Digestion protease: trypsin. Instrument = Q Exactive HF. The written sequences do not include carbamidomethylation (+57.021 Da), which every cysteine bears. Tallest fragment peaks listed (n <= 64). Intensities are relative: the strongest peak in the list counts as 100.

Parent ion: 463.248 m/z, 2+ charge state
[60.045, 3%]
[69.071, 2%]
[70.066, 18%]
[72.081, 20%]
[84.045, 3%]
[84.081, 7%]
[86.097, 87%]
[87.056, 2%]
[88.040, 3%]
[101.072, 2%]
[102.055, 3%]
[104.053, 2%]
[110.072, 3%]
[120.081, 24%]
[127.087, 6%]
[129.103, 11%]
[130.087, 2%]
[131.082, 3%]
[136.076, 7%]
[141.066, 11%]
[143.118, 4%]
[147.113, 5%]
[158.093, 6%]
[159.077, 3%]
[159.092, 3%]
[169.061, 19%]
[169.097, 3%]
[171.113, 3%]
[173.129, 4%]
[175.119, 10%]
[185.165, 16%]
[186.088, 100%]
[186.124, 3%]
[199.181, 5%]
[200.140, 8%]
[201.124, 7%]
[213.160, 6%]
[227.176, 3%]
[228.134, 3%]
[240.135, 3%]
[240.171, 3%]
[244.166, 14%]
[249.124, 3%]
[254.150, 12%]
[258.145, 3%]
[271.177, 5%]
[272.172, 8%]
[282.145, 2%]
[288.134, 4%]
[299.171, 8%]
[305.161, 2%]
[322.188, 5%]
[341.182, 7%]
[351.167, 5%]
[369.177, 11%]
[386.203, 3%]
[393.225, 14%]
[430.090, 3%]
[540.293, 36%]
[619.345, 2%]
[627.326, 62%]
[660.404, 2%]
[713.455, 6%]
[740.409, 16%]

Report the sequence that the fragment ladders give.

Taking the precursor at m/z 463.248 with its charge of 2+, we get a neutral mass of 924.481 Da.

Start at 19.018 (water plus a proton) and follow the y series from the C-terminus:
y1 175.119: +156.101 = R
y2 322.188: +147.069 = F
y3 393.225: +71.037 = A
y4 540.293: +147.068 = F
y5 627.326: +87.033 = S
y6 740.409: +113.083 = L/I
From the last y ion up to MH+: 185.08 = a gap (could be A + N, or G + Q, in either order)

b ions: N-terminus first, starting mass one proton (1.007):
b2 186.088: +185.081 = a gap (could be A + N, or G + Q, in either order)
b3 299.171: +113.083 = L/I
b4 386.203: +87.032 = S

Combined: <gap 185.081>LSFAFR. These steps give only the mass of each gap. Leu and Ile weigh the same, so both are written L.

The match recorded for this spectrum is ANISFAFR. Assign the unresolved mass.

AN weighs 185.080, for the gap of 185.081.
Peptide mass: 924.482 Da (calculated).

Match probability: 0.99
Labelled peaks: b(2) = 186.088, Imm-L/I = 86.097, y(5) = 627.326, y(4) = 540.293, Imm-F = 120.081, b(2)-NH3 = 169.061, y(6) = 740.409, y(3) = 393.225, b(4)-NH3 = 369.177, y(1) = 175.119, internal NI-CO = 200.140, b(3) = 299.171, internal IS = 201.124, a(2) = 158.093, y(2) = 322.188, a(3) = 271.177, internal IS-CO = 173.129, internal NI = 228.134, b(4) = 386.203, Imm-S = 60.045, b(3)-NH3 = 282.145, y(2)-NH3 = 305.161, Imm-N = 87.056